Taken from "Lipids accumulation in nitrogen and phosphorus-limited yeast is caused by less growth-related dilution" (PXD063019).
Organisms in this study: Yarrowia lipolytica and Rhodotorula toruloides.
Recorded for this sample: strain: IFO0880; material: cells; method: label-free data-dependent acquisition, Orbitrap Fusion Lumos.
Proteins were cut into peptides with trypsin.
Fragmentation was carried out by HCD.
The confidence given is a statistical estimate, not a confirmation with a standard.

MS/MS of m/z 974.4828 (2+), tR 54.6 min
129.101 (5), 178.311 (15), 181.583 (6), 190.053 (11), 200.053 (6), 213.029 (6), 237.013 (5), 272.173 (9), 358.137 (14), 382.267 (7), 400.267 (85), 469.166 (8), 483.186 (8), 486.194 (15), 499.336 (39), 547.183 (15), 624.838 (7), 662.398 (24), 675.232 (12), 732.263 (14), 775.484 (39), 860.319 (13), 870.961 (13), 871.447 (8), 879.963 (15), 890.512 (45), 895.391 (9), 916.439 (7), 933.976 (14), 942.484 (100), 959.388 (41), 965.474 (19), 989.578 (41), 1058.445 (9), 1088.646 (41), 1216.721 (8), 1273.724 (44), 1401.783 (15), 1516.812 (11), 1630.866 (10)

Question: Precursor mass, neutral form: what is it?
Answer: In daltons, 1946.951, from (m/z − 1.00728) × 2.

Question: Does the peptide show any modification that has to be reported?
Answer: Affirmative: acetylation on the N-terminus and oxidation on M1.

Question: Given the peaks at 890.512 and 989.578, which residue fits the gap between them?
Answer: It works out to 99.066, which fits valine (V) (residue mass 99.068).

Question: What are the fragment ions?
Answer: {"y3 +PRK": 400.267, "y4 +V": 499.336, "y5 +Y": 662.398, "y6 +L": 775.484, "y7 +D": 890.512, "y8 +V": 989.578, "y9 +V": 1088.646, "y11 +GQ": 1273.724, "y12 +Q": 1401.783, "y13 +D": 1516.812, "y14 +N": 1630.866, "y15++ +Q": 879.963, "b1 +(ac)-M(ox)": 190.053, "b4 +QND": 547.183, "b5 +Q": 675.232, "b6 +G": 732.263, "b7 +Q": 860.319, "b8 +V": 959.388, "b9 +V": 1058.445, "y1-H2O": 129.101, "y15-H2O++": 870.961, "y15-NH3++": 871.447, "b4-CH4SO": 483.186, "b8-CH4SO": 895.391, "p-CH4SO++": 942.484, "p-H2O++": 965.474, "internal QND": 358.137, "internal QNDQ": 486.194}

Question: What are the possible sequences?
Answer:
  (ac)-M(ox)QNDQGQVVDLYVPRK 99%